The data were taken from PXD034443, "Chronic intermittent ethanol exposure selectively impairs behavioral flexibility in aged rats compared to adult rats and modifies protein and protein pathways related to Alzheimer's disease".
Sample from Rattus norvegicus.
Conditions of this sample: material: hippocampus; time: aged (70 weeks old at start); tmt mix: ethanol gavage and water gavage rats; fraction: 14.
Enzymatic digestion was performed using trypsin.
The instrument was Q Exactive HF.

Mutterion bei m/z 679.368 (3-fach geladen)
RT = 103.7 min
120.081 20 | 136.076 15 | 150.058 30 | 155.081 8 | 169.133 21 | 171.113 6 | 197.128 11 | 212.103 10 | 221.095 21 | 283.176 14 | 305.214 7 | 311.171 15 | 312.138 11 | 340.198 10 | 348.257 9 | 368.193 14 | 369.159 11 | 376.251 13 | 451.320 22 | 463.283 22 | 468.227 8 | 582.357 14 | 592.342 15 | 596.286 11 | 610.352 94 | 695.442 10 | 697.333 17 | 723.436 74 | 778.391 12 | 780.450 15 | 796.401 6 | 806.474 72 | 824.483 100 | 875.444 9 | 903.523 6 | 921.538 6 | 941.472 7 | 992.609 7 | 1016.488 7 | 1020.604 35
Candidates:
  (tmtpro)-ASFITPVPGGVGPMTVAM, 99%
Modifications: a TMTpro tag on the N-terminus | Molecular formula: C86[13C]7H151N19[15N]2O25S2 | Intensity explained: 79% | Backbone bonds with an ion: 9 of 17 | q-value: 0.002 | Peptide ends: one end was not made by the enzyme
Matched peaks: 150.058 = y1 +M, 221.095 = y2 +A, 1016.488 = y11, 376.251 = b1 +(tmtpro)-A, 463.283 = b2 +S, 610.352 = b3 +F, 723.436 = b4 +I, 824.483 = b5 +T, 921.538 = b6 +P, 1020.604 = b7 +V, 592.342 = b3-H2O, 806.474 = b5-H2O, 903.523 = b6-H2O, 348.257 = a1, 582.357 = a3, 695.442 = a4, 992.609 = a7, 155.081 = int PG, 169.133 = int PV-CO, 171.113 = int VA, 197.128 = int PV, 212.103 = int PGG, 311.171 = int VPGG, 368.193 = int PGGVG, 120.081 = F immonium, 305.214 = intact tag